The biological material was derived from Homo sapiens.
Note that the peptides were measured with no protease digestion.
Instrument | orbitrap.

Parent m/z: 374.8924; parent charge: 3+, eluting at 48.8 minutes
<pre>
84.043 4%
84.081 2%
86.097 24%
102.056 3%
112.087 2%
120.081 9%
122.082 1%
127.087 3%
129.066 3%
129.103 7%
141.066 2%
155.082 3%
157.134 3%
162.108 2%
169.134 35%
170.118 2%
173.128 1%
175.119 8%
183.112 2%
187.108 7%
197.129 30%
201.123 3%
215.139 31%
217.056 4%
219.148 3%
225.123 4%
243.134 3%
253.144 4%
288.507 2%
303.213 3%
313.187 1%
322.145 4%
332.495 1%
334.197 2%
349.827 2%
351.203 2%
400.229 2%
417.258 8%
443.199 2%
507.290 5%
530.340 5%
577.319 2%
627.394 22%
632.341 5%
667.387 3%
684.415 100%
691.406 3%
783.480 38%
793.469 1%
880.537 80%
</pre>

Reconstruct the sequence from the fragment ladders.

The precursor, m/z 374.8924 with charge state 3+, has neutral mass 1121.655 Da.

The y ions, taken from the C-terminus, build up from water plus a proton (19.018):
y1 175.119: +156.101 = R
y2 303.213: +128.094 = K
y3 417.258: +114.045 = N
y4 530.340: +113.082 = L/I
y5 627.394: +97.054 = P
y6 684.415: +57.021 = G
y7 783.480: +99.065 = V
y8 880.537: +97.057 = P
From: last y ion; to: whole peptide (MH+); difference: 242.13 = a gap that fits E + L/I, or K + N (order open)

So far the sequence reads [242.13 Da]PVGPLNKR, with masses in place of the unread parts. Leu and Ile weigh the same, so both are written L.

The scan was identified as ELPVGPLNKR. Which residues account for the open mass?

242.13 Da is EL, whose residues add up to 242.127.
Calculated mass 1121.656 Da; observed 1121.655 Da.

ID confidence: secure
Identified fragments: [(84.043, "imm(E-H2O)"), (84.081, "imm(K-NH3)"), (86.097, "imm(L/I)"), (102.056, "a1"), (112.087, "imm(R-NH3)"), (127.087, "int(GP-CO)"), (155.082, "int(GP)"), (169.134, "int(PV-CO)"), (175.119, "y1"), (197.129, "int(PV)"), (215.139, "a2"), (225.123, "b2-H2O"), (243.134, "b2"), (303.213, "y2"), (334.197, "y6-NH3(2+)"), (351.203, "int(PVGP)"), (400.229, "y3-NH3"), (417.258, "y3"), (530.340, "y4"), (627.394, "y5"), (667.387, "y6-NH3"), (684.415, "y6"), (783.480, "y7"), (880.537, "y8")]